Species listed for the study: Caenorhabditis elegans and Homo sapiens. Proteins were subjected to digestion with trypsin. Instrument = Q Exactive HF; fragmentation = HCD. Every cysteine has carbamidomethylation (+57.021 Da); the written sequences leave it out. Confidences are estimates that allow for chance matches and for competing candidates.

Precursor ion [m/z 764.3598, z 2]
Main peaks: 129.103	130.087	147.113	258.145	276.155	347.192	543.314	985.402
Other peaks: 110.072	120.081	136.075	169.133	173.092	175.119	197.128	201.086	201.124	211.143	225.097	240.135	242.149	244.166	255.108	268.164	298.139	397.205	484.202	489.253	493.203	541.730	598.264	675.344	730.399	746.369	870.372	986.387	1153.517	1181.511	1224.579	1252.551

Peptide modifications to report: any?
None to report.

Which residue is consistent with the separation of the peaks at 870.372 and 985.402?
That is a gap of 115.030, so it matches aspartate (D) (residue mass 115.027).

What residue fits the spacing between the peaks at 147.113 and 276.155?
The gap amounts to 129.042; the matching residue is glutamate (E) at residue mass 129.043.

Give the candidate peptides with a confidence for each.
* DRYYGTNDPVAEK (firm, 99%)

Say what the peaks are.
y1-H2O at 129.103, y1-NH3 at 130.087, imm Y at 136.075, y1 at 147.113, PV-CO internal at 169.133, AE-CO internal at 173.092, PV internal at 197.128, AE internal at 201.086, b2-NH3 at 255.108, y2-H2O at 258.145, PVA internal at 268.164, y2 at 276.155, y3 at 347.192, PVAE internal at 397.205, b8-H2O^2 at 484.202, b8^2 at 493.203, b9^2 at 541.730, y5 at 543.314, b4 at 598.264, b7 at 870.372, b8 at 985.402, b10 at 1181.511, b11 at 1252.551

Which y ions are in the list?
y1, y2, y3 and y5.

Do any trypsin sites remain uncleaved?
Total missed: 1 (after R2).